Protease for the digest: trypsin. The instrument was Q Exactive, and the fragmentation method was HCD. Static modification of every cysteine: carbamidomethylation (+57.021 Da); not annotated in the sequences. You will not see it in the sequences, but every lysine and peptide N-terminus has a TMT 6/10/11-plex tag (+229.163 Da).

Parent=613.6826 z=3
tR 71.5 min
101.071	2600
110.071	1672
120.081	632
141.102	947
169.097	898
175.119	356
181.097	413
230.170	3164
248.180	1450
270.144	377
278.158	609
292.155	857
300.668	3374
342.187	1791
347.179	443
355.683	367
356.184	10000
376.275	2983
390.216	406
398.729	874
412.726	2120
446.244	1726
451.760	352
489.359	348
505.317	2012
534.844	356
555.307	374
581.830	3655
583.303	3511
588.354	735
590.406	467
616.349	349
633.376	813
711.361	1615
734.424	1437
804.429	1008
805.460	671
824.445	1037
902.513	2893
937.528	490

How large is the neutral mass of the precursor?
(m/z − 1.00728) × 3 = 1838.026 Da.

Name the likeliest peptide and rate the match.
#1 TDHQLLPATQEK, confident

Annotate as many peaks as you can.
imm Q 101.071; imm H 110.071; internal-PA-CO 141.102; internal-PA 169.097; whole tag 230.170; internal-PAT 270.144; b3++ 292.155; b4-H2O++ 347.179; b4++ 356.184; y1+ 376.275; b5++ 412.726; b2+ 446.244; y6++ 451.760; y2+ 505.317; a3+ 555.307; b3+ 583.303; y3-NH3+ 616.349; y3+ 633.376; b4+ 711.361; y4+ 734.424; y5+ 805.460; b5+ 824.445; y6+ 902.513; b6+ 937.528